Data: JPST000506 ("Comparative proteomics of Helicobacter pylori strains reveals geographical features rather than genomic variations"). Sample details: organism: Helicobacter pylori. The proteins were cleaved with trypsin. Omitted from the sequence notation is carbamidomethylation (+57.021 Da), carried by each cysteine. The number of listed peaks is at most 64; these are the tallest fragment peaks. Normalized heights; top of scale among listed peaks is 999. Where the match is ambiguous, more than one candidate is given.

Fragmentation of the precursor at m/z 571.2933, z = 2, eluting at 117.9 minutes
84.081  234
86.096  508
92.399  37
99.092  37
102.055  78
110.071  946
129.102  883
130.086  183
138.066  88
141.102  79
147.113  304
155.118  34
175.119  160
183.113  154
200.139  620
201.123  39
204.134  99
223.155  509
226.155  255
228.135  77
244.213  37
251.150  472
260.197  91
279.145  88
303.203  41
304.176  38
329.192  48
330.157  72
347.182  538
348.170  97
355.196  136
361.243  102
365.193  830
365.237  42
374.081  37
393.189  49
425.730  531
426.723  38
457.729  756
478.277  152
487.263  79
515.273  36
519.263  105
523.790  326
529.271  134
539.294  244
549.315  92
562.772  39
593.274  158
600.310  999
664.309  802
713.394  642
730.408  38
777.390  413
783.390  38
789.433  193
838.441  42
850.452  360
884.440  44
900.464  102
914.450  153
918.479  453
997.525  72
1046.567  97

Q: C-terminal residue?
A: R (arginine).

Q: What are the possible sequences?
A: NIHIAAEAM[+15.9949]R
Confidence in the match: 99%

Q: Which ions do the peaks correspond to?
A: 175.12 = y1; 393.19 = y3; 593.27 = y5; 664.31 = y6; 777.39 = y7; 914.45 = y8; 457.73 = y8++; 228.14 = b2; 365.19 = b3; 478.28 = b4; 549.32 = b5; 329.19 = y3-CH4SO; 529.27 = y5-CH4SO; 600.31 = y6-CH4SO; 713.39 = y7-CH4SO; 850.45 = y8-CH4SO; 425.73 = y8-CH4SO++; 347.18 = b3-H2O; 348.17 = b3-NH3; 200.14 = a2; 539.29 = p-CH4SO++; 223.16 = int IH-CO; 251.15 = int IH; 86.10 = imm(L/I); 102.06 = imm(E); 110.07 = imm(H)

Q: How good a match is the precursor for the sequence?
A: The calculated value is m/z 571.2928, and the resulting error is +0.9 ppm.